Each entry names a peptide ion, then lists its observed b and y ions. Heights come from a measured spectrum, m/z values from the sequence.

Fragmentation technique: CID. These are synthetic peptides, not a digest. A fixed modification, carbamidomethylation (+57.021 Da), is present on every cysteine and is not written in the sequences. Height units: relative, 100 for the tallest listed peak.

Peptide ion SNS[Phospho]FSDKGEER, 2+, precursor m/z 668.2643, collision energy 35
202.082, 9.0 (b2) | 304.162, 96.0 (y2) | 309.664, 1.0 (y5²⁺) | 369.081, 5.0 (b3) | 410.693, 3.0 (y7²⁺) | 433.204, 5.0 (y3) | 484.228, 75.0 (y8²⁺) | 490.226, 48.0 (y4) | 516.149, 4.0 (b4) | 567.727, 38.0 (y9²⁺) |
581.208, 7.0 (b10²⁺) | 603.181, 9.0 (b5) | 618.321, 100.0 (y5) | 624.748, 6.0 (y10²⁺) | 718.208, 38.0 (b6) | 733.348, 18.0 (y6) | 820.380, 38.0 (y7) | 846.303, 6.0 (b7) | 903.324, 2.0 (b8) | 967.448, 70.0 (y8) |
1032.367, 31.0 (b9) | 1134.446, 3.0 (y9) | 1161.410, 7.0 (b10)

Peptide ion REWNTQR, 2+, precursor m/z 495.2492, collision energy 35
175.119, 55.3 (y1) | 286.151, 34.2 (b2) | 303.178, 18.4 (y2) | 344.164, 21.1 (b5²⁺) | 352.677, 7.9 (y5²⁺) | 404.225, 18.4 (y3) | 408.193, 21.1 (b6²⁺) | 417.199, 13.2 (y6²⁺) | 472.230, 100.0 (b3) | 518.268, 23.7 (y4) |
586.273, 39.5 (b4) | 687.321, 34.2 (b5) | 704.347, 65.8 (y5) | 815.379, 79.0 (b6) | 833.390, 50.0 (y6)

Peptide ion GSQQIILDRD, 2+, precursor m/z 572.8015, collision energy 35
273.119, 2.0 (b3) | 290.146, 10.0 (y2) | 401.178, 7.0 (b4) | 405.173, 35.0 (y3) | 500.775, 15.0 (y8²⁺) | 506.283, 100.0 (b9²⁺) | 514.262, 30.0 (b5) | 518.257, 45.0 (y4) | 544.291, 2.0 (y9²⁺) | 627.346, 25.0 (b6) |
631.341, 72.0 (y5) | 740.430, 22.0 (b7) | 744.425, 21.0 (y6) | 855.457, 8.0 (b8) | 872.484, 13.0 (y7)